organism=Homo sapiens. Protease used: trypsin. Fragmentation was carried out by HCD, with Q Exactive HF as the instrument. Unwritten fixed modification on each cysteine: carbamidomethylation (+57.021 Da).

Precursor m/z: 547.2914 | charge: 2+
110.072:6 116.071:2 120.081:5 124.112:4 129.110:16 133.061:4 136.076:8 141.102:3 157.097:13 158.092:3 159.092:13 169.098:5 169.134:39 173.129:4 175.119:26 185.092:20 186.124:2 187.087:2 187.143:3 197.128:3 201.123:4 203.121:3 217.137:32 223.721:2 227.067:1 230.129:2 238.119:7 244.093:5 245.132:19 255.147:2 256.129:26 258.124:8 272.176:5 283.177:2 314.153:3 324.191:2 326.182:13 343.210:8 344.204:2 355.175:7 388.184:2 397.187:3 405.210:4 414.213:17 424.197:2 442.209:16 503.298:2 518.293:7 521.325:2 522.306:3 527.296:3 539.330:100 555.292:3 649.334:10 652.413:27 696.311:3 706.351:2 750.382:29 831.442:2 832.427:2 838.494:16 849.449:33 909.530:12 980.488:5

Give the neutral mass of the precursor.
Neutral mass: 1092.568 Da; formula: (m/z − 1.00728) × 2.

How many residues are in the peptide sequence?
Number of residues: 9.

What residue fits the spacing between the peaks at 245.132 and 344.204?
The observed gap, 99.072, agrees with the residue mass of valine (V), 99.068.

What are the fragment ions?
y1-NH3: 158.092
y1: 175.119
a2: 217.137
b2: 245.132
b3: 344.204
y3-NH3: 388.184
y3: 405.210
y4: 518.293
y5: 649.334
y6: 750.382
y7-H2O: 831.442
y7-NH3: 832.427
y7: 849.449
y8: 980.488

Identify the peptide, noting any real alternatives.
{"LMVTMLTER": "99%"}
Another precursor seems to contribute: SPAWIPVPAR [z=2] - b2 185.092, b3 256.129, y3 343.210, b4 442.209, y5 539.330, b5 555.292, y6 652.413, y7 838.494, y8 909.530